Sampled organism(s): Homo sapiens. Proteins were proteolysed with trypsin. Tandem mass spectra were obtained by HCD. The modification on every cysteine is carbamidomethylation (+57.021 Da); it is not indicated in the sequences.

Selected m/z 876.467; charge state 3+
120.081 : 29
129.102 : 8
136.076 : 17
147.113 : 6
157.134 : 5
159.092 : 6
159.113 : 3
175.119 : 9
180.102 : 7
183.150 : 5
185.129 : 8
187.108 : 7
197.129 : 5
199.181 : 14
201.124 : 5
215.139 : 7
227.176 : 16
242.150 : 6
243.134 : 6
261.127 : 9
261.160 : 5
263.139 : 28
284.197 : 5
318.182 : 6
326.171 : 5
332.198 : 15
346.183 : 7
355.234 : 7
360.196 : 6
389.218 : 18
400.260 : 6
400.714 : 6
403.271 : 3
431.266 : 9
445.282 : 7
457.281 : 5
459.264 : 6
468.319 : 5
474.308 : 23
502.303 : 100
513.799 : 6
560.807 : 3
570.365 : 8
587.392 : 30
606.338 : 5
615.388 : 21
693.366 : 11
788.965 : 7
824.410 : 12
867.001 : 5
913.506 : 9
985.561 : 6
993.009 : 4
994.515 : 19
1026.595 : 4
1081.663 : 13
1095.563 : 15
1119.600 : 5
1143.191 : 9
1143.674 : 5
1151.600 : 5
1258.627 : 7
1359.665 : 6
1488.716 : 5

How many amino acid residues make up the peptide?
It has 23 residues.

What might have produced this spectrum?
LM(+15.99)VLTEPILIETYTGLMSFIGNR 99%

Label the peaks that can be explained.
120.08 is Imm-F, 994.52 is y9, 136.08 is Imm-Y, 1095.56 is y10, 332.20 is a3, 824.41 is y7, 693.37 is y6, 261.13 is b2, 175.12 is y1, 913.51 is b8, 346.18 is y3, 1258.63 is y11, 459.26 is y4, 318.18 is int FIG, 360.20 is b3, 1359.67 is y12, 606.34 is y5, 197.13 is b2-CH4SO, 1488.72 is y13, 1026.60 is b9

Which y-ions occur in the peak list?
y1, y3, y4, y5, y6, y7, y9, y10, y11, y12 and y13.